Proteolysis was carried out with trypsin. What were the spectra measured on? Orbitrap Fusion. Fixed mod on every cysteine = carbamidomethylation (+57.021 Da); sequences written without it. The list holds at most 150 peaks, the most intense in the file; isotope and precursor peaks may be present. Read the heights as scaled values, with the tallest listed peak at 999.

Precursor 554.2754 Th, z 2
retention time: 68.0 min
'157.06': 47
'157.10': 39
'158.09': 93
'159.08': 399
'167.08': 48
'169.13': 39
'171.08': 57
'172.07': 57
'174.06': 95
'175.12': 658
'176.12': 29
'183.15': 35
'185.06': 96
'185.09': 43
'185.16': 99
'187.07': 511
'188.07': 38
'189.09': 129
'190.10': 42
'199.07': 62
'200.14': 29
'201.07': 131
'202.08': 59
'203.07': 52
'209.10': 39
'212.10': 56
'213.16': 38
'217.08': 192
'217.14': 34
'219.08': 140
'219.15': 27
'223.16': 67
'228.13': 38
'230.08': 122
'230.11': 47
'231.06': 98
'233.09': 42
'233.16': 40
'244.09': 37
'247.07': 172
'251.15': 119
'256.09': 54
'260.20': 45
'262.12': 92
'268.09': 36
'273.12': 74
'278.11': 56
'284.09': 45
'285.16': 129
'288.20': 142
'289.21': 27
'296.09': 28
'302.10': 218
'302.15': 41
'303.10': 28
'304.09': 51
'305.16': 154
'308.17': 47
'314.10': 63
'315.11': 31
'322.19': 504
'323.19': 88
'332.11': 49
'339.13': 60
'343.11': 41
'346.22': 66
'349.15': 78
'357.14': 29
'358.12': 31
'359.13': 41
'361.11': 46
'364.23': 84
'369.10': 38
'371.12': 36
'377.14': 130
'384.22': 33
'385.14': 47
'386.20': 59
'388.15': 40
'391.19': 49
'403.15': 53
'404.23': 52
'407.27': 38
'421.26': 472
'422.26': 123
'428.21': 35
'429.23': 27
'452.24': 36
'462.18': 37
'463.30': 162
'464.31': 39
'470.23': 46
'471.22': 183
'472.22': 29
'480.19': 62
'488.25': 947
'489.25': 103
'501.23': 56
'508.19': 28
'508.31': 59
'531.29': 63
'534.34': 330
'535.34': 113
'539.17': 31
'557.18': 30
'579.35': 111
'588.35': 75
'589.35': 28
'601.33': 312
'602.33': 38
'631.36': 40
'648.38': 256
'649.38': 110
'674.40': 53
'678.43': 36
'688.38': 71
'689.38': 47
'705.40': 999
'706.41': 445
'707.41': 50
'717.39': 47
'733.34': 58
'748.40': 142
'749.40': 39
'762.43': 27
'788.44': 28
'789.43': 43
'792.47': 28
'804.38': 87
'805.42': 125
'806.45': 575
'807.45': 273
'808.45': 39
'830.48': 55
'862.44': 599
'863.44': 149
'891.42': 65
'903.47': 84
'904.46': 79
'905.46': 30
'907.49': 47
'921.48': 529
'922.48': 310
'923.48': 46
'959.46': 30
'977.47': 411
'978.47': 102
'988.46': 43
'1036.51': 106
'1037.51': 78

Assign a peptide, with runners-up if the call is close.
1. ADDTGNLVFR (0.99)

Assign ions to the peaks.
158.09 (y1-NH3); 159.08 (a2); 172.07 (internal GN); 175.12 (y1); 176.12 (y1 iso1); 185.16 (internal LV-CO); 187.07 (b2); 188.07 (b2 iso1); 189.09 (internal DT-CO); 199.07 (internal DT-H2O); 200.14 (internal NL-CO); 203.07 (internal DD-CO); 213.16 (internal LV); 217.08 (internal DT); 228.13 (internal NL); 231.06 (internal DD); 273.12 (internal TGN); 284.09 (b3-H2O); 285.16 (internal GNL); 302.10 (b3); 303.10 (b3 iso1); 305.16 (y2-NH3); 314.10 (internal DDT-H2O); 322.19 (y2); 323.19 (y2 iso1); 332.11 (internal DDT); 384.22 (internal GNLV); 385.14 (b4-H2O); 386.20 (internal TGNL); 388.15 (internal DTGN); 403.15 (b4); 404.23 (y3-NH3); 421.26 (y3); 422.26 (y3 iso1); 452.24 (y8-H2O++); 534.34 (y4); 535.34 (y4 iso1); 557.18 (b6-NH3); 631.36 (y5-NH3); 648.38 (y5); 649.38 (y5 iso1); 688.38 (y6-NH3); 689.38 (y6-NH3 iso1); 705.40 (y6); 706.41 (y6 iso1); 707.41 (y6 iso2); 788.44 (y7-H2O); 789.43 (y7-NH3); 806.45 (y7); 807.45 (y7 iso1); 808.45 (y7 iso2); 903.47 (y8-H2O); 921.48 (y8); 922.48 (y8 iso1); 923.48 (y8 iso2); 1036.51 (y9); 1037.51 (y9 iso1)